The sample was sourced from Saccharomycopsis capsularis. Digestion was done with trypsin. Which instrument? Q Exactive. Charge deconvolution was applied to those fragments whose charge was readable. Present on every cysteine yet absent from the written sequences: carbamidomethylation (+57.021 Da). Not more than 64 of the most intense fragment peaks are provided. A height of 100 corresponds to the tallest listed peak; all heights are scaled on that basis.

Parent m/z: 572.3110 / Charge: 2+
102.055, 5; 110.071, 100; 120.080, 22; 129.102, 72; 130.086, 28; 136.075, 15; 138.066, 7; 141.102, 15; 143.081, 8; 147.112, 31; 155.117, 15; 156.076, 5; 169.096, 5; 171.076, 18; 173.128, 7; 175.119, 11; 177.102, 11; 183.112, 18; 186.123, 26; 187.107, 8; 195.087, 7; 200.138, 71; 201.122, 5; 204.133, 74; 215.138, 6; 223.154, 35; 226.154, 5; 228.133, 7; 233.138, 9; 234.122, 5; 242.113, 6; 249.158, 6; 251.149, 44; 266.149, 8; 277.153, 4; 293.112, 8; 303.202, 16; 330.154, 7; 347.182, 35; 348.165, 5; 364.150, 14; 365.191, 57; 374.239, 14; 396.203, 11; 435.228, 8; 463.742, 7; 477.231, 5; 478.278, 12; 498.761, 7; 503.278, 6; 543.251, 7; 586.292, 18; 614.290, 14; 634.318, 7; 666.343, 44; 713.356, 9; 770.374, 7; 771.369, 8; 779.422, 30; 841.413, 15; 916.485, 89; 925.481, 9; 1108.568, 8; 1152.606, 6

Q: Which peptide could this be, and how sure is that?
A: NIHIYEAVGK, probability 99%

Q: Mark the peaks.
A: y1 = 147.11 | y2 = 204.13 | y3 = 303.20 | y4 = 374.24 | y5 = 503.28 | y6 = 666.34 | y7 = 779.42 | y8 = 916.49 | b2 = 228.13 | b3 = 365.19 | b4 = 478.28 | b6 = 770.37 | b7 = 841.41 | y1-H2O = 129.10 | y1-NH3 = 130.09 | y2-H2O = 186.12 | y2-NH3 = 187.11 | b3-H2O = 347.18 | b3-NH3 = 348.17 | a2 = 200.14 | int(IH-CO) = 223.15 | int(IY-CO) = 249.16 | int(IH) = 251.15 | int(IY) = 277.15 | int(YE) = 293.11 | int(YEA) = 364.15 | int(IYEA) = 477.23 | int(HIYE) = 543.25 | Imm-E = 102.06 | Imm-H = 110.07 | Imm-Y = 136.08

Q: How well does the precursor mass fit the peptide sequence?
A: Compared with the calculated m/z (572.3115), the error amounts to -0.8 ppm.

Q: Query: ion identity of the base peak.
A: The ion observed at m/z 110.071 is Imm-H. It represents the immonium ion of histidine.

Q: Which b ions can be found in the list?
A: b2, b3, b4, b6 and b7.

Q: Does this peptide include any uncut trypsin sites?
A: Zero missed sites.